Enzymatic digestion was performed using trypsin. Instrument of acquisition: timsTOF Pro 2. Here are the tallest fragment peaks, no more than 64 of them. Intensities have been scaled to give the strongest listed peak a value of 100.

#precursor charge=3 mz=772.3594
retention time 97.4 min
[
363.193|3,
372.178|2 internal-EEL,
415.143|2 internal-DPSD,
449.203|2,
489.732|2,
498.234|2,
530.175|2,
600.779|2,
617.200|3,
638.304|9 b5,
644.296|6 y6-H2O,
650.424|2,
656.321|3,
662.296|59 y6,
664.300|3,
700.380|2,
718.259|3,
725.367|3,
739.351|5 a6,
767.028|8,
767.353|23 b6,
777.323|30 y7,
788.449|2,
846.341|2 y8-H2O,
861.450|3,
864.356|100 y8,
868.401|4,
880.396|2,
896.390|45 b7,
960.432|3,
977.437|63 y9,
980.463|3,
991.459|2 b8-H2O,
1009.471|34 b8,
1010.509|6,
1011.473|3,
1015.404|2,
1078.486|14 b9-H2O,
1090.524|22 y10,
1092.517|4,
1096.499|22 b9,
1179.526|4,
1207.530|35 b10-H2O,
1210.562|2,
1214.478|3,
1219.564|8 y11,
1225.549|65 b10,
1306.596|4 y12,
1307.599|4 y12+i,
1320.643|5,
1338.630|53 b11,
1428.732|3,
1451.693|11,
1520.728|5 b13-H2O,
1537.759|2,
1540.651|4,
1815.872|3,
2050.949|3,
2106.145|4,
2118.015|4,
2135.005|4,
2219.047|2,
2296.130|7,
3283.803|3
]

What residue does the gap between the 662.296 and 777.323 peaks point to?
Observed difference: 115.027. Matching residue: aspartate (D). Residue mass: 115.027.

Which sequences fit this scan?
RGYFNEELSEILSDPSDDTK
Confidence: almost certain, 99%

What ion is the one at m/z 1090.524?
The peak at m/z 1090.524 belongs to y10, i.e. the last 10 residues (ILSDPSDDTK), charge 1+.